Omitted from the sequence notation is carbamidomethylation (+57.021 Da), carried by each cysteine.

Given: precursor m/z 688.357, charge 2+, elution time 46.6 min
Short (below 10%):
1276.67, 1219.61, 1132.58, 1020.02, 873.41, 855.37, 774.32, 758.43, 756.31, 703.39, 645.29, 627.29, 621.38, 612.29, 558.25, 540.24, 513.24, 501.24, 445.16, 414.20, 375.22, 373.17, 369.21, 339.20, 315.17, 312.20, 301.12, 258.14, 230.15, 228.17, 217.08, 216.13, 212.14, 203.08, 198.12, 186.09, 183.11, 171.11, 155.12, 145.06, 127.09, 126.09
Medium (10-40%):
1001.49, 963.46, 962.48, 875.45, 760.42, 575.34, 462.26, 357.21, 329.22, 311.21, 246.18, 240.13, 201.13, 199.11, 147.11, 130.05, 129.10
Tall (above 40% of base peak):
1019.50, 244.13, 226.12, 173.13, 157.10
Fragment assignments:
m/z 147.11: y1
m/z 246.18: y2
m/z 375.22: y3
m/z 462.26: y4
m/z 575.34: y5
m/z 703.39: y6
m/z 760.42: y7
m/z 875.45: y8
m/z 962.48: y9
m/z 1019.50: y10
m/z 1132.58: y11
m/z 1219.61: y12
m/z 157.10: b2
m/z 244.13: b3
m/z 357.21: b4
m/z 1001.49: b11
m/z 228.17: y2-H2O
m/z 226.12: b3-H2O
m/z 339.20: b4-H2O
m/z 129.10: a2
m/z 216.13: a3
m/z 329.22: a4
m/z 145.06: int GS
m/z 171.11: int LG
m/z 186.09: int GQ
m/z 217.08: int SE
m/z 240.13: int GSL-H2O
m/z 258.14: int GSL
m/z 301.12: int DGQ
m/z 315.17: int GSLG
m/z 373.17: int LGSD
Match: VGSLGSDGQLSEVK 99%
Modified residues: none
Chemical formula: C57H98N16O23
Cleavages seen: 12 of 13
Measured neutral mass: 1374.699 Da
Order not fixed by the main ion series: V1-G2

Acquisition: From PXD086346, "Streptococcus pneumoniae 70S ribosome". Sample organism: Streptococcus pneumoniae TIGR4. The study checks for ribosomal protein bL27 and its N-terminal processing in purified 70S ribosomes of Streptococcus pneumoniae. Ribosomes from wild-type TIGR4 are compared with those from a TIGR4 mutant lacking the Prp protease, one run each. Sample details: strain: TIGR4; material: purified 70S ribosome; genotype: wild type; extract: in-gel trypsin digest, three gel slices. Digested with trypsin. Mass spectrometer used: Q Exactive HF.